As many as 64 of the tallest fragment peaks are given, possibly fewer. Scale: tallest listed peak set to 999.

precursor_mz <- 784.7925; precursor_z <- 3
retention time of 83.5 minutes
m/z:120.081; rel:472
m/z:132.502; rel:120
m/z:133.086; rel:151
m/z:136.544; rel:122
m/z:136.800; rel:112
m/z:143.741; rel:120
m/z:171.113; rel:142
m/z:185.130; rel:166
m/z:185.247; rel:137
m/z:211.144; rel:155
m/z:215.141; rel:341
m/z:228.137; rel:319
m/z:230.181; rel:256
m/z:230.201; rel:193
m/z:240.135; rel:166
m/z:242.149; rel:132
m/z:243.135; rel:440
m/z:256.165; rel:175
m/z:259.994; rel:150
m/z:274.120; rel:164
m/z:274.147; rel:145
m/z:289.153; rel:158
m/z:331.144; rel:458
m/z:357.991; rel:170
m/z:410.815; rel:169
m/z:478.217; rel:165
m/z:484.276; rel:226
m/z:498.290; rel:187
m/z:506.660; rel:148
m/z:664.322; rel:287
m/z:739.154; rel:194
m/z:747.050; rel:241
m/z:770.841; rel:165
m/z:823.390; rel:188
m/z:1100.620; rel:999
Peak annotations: 478.217 y4, 664.322 y6, 1100.620 y10, 243.135 b2, 484.276 b5, 215.141 a2, 242.149 internal VAA, 256.165 internal AAL, 331.144 internal LGC[+57.0215]
Matches: {"LEVAALVLGC[+57.0215]LIPLILSVGHQH": "60%"}

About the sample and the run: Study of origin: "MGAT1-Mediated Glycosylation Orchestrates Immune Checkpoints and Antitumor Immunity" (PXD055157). The sample material stems from Homo sapiens. Sample conditions: strain: MDA-MB-468; material: cell lysate; extract: anti-Flag immunopurification, on-bead digest. Digestion: trypsin. Fragment spectra were generated by HCD and measured on Q Exactive Plus.